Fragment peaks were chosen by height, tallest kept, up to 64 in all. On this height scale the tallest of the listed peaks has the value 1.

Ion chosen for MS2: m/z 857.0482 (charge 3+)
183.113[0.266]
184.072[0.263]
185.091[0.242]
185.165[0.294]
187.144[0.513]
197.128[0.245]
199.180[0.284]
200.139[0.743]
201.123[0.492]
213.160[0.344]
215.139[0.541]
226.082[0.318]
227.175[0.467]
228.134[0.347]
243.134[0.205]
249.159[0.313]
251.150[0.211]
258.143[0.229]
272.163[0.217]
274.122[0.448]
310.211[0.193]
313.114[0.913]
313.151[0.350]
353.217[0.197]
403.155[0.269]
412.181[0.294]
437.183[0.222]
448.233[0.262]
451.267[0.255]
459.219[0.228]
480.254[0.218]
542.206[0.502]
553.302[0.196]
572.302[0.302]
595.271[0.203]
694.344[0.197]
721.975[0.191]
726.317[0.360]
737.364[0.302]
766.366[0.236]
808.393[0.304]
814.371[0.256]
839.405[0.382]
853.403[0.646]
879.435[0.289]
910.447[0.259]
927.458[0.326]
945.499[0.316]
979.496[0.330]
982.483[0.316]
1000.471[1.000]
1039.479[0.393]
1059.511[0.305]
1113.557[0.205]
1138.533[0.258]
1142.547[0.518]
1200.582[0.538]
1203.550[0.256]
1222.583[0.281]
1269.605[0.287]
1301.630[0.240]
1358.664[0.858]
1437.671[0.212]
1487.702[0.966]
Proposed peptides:
- [Acetyl]-SNSVEDSEIETNYHEVVDGFEK: high, 90%
Mods: acetylation on the N-terminus | Formula: C109H161N27O45 | Calculated monoisotopic mass: 2568.1140 Da | Mass error: +3.4 ppm | Matched intensity: 16% | Backbone bonds with an ion: 6 of 21 | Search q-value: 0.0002 | Protein match: RNA helicase (G4LXB6) | Location: 2-23 | Taxon: Schistosoma mansoni | Stretches of unproven order: S1-E10, T11-N12, H14-V16, G19-K22
Ions assigned: [(226.08, "b2-H2O"), (258.14, "y2-H2O"), (313.11, "b3-H2O"), (412.18, "b4-H2O"), (480.25, "y4"), (542.21, "b5-NH3"), (595.27, "y5"), (694.34, "y6"), (1059.51, "y9"), (1222.58, "y10"), (1437.67, "y12")]

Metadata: Sample species: Schistosoma mansoni. Experimental condition: material: male head; time: adult, 45 days after mouse infection; sex: male. Digest: trypsin.